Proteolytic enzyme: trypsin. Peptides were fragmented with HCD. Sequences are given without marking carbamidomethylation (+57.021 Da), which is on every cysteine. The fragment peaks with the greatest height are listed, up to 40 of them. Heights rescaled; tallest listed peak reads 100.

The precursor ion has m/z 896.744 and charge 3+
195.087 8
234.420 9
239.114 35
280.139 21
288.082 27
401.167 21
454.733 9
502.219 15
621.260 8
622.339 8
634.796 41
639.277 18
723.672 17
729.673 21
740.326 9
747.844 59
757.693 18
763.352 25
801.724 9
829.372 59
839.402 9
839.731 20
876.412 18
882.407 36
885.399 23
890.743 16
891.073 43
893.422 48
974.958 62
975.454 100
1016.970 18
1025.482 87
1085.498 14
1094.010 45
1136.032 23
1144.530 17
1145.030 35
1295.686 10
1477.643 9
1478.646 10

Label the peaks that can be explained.
y7^2 454.733; y11^2 634.796; y13^2 747.844; y14^2 829.372; y15^2 893.422; y16^2 974.958; y17^2 1025.482; y18^2 1094.010; y19^2 1144.530; b2 288.082; b3 401.167; b4 502.219; b5 639.277; b6 740.326; b12 1477.643; y17-NH3^2 1016.970; y18-NH3^2 1085.498; y19-NH3^2 1136.032; b5-H2O 621.260; p-H2O^3 890.743; p-NH3^3 891.073; internal TH 239.114; y16^2 iso1 975.454; y19^2 iso1 1145.030; b12 iso1 1478.646

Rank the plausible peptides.
(+43.01)-EDITHTYKYPEGSSEEREAFTR [very strong, 99%]